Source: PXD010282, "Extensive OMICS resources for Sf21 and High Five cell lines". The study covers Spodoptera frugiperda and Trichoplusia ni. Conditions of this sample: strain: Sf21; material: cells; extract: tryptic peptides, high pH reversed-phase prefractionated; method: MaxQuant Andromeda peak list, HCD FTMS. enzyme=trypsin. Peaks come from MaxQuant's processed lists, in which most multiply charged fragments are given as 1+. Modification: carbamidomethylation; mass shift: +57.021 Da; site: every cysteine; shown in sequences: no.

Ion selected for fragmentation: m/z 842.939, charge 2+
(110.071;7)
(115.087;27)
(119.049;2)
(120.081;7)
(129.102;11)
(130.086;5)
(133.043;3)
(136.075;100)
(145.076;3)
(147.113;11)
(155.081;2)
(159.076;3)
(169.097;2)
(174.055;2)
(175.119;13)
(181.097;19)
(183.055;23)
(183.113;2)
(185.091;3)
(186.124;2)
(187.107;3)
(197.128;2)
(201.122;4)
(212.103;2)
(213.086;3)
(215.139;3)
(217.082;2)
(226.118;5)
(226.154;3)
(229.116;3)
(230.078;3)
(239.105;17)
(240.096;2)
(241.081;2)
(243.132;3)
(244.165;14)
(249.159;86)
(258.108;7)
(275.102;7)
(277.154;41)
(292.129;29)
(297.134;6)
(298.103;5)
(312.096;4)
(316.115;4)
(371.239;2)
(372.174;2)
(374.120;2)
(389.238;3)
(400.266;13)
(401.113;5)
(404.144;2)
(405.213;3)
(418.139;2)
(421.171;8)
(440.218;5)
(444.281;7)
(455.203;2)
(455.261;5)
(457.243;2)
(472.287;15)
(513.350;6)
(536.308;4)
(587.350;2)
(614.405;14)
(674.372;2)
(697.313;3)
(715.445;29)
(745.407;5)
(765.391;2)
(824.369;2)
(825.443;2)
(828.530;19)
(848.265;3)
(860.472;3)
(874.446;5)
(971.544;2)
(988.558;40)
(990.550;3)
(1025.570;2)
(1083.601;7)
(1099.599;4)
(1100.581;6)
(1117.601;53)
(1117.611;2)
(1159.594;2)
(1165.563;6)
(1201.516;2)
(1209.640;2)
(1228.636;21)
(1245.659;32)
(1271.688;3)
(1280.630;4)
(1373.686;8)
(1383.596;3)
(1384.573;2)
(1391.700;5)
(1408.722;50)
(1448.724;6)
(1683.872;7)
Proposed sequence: YIYQECLTTLRPK, probability 0.99
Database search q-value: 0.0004
Interpreted peaks: 129.102 is y1-18, 130.086 is y1-17, 133.043 is imm(C(cam)), 136.075 is imm(Y), 147.113 is y1, 197.128 is int. LT-18, 215.139 is int. LT, 226.154 is y2-18, 240.096 is int. QE-18, 244.165 is y2, 249.159 is a2, 258.108 is int. QE, 277.154 is b2, 292.129 is int. YQ, 371.239 is int. TLR, 400.266 is y3, 405.213 is int. IYQ, 418.139 is int. QEC, 421.171 is int. YQE, 440.218 is b3, 472.287 is int. TTLR, 513.350 is y4, 697.313 is b5, 715.445 is y6, 828.530 is y7, 988.558 is y8, 1099.599 is y9-18, 1100.581 is y9-17, 1117.601 is y9, 1228.636 is y10-17, 1245.659 is y10, 1391.700 is y11-17, 1408.722 is y11